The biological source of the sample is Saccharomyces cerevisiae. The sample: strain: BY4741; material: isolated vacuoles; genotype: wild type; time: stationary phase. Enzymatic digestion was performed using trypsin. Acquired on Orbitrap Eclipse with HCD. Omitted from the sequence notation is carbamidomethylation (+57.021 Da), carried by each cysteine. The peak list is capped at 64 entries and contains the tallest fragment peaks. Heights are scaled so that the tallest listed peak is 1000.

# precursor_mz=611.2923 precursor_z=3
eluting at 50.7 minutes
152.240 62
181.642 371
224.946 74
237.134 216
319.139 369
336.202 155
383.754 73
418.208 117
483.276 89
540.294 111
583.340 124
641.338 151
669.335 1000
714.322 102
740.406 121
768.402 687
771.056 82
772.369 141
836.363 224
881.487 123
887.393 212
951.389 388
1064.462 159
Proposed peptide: HVVFGEVLDGM[Oxidation]DVVHY
Est. probability: 0.99
Could also be: none found
Mods: oxidation on M11
Bonds covered: 10 of 15
Protein's organism: Saccharomyces cerevisiae
Precursor neutral mass: 1830.855 Da
Assignments: 669.335 b6, 768.402 b7, 951.389 y8, 319.139 y2, 836.363 y7, 237.134 b2, 887.393 y8-CH4SO, 1064.462 y9, 336.202 b3, 641.338 a6, 881.487 b8, 740.406 a7, 418.208 y3, 540.294 b5, 483.276 b4